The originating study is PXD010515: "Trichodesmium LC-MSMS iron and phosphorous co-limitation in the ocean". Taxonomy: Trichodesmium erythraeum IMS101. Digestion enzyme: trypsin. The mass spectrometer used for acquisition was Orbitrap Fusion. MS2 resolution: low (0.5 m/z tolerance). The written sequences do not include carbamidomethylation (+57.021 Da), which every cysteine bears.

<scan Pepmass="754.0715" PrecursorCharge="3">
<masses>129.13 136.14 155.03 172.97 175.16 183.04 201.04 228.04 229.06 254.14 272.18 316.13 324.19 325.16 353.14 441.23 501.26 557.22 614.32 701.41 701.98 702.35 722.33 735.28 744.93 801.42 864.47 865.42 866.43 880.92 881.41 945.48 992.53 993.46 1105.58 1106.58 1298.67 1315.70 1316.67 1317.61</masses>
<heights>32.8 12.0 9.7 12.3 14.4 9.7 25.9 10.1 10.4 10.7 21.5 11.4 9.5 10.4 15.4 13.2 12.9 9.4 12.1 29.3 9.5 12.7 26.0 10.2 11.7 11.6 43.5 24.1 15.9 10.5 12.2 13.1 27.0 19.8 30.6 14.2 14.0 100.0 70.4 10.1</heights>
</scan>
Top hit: EAAVEEGMKPLLQYSLNLVR - confident
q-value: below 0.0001
Species: Trichodesmium erythraeum
Peak assignments:
| m/z | ion |
|---|---|
| 1315.70 | y11 |
| 1316.67 | y11 isotope |
| 864.47 | y7 |
| 1105.58 | y9 |
| 701.41 | y6 |
| 992.53 | y8 |
| 722.33 | y12++ |
| 201.04 | b2 |
| 865.42 | y7 isotope |
| 272.18 | b3 |
| 993.46 | y8 isotope |
| 353.14 | b4-H2O |
| 175.16 | y1 |
| 1106.58 | y9 isotope |
| 945.48 | b9 or y16++ |
| 501.26 | y4 |
| 172.97 | a2 |
| 881.41 | y15++ |
| 614.32 | y5 |
| 136.14 | Imm-Y |
| 254.14 | b3-H2O |
| 183.04 | b2-H2O |